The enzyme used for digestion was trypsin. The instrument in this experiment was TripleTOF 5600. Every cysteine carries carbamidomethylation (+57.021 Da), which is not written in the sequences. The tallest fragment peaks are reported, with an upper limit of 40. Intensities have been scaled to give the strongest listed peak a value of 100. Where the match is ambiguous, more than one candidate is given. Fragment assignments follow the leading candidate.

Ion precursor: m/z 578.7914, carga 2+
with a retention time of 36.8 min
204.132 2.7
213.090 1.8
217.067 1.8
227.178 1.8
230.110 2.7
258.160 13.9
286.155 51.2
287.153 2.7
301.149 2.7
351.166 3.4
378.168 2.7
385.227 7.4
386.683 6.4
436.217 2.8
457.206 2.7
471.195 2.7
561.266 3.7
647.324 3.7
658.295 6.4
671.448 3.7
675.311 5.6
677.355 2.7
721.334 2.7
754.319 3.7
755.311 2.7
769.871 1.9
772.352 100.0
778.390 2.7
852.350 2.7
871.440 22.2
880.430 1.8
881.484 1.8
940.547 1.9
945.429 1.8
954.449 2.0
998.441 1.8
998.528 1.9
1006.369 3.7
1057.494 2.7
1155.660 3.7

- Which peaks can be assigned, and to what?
  258.16 -> a2; 286.16 -> b2; 378.17 -> y7-NH3 2+; 385.23 -> b3; 386.68 -> y7 2+; 436.22 -> y8 2+; 457.21 -> y4-NH3; 561.27 -> y5; 675.31 -> y6; 772.35 -> y7; 871.44 -> y8; 1057.49 -> y9

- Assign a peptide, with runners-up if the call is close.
  VWVPNSSPDR - 99%

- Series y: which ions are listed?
  y5, y6, y7, y8 and y9.

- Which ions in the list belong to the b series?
  b2 and b3.

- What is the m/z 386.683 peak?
  The ion at m/z 386.683 is y7 2+, corresponding to the last 7 residues (PNSSPDR), charge 2+.